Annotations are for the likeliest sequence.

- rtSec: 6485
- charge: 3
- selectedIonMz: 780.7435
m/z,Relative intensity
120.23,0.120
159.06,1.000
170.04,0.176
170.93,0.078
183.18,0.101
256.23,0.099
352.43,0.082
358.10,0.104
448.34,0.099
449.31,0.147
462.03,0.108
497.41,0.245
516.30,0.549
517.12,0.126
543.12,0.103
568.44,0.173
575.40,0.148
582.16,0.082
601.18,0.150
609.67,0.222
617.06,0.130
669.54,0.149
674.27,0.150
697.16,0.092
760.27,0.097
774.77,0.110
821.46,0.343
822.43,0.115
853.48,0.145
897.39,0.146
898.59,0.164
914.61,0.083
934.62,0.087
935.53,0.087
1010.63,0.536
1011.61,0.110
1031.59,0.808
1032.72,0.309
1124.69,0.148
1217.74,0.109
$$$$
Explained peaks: 462.03 y4, 575.40 y5 +I, 674.27 y6 +V, 821.46 y7 +F, 934.62 y8 +L, 1031.59 y9 +P, 516.30 y9^2, 1217.74 y10 +W, 609.67 y10^2, 568.44 b5, 897.39 b8 +VDD, 1010.63 b9 +L, 760.27 b13^2, 449.31 b8^2 or b4-H2O, 774.77 prec-H2O^3, 120.23 imm. F, 159.06 imm. W, 822.43 y7 isotope, 1011.61 b9 isotope, 1032.72 y9 isotope
Matches:
#1 EHSLTVDDLIWPLFVIEGEK (high)
Formula: C109H166N24O33
Calculated monoisotopic mass: 2339.2049 Da
Mass error: +1.6 ppm
Bonds covered: 10 of 19
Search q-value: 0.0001
Source protein: Delta-aminolevulinic acid dehydratase (hemB, A0AAX3WFN2)
Position in protein: 45-64
Taxon: Methylorubrum extorquens
Order not fixed by the main ion series: E1-T5, V6-D8, E17-K20

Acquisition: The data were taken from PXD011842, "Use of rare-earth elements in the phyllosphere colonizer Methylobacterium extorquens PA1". The sample originates from Methylorubrum extorquens PA1. The sample: strain: PA1; material: bacterial cells. Protease used: trypsin. The instrument was Orbitrap Fusion, and the fragmentation method was HCD. Low-resolution MS/MS; allow 0.5 m/z on fragment masses.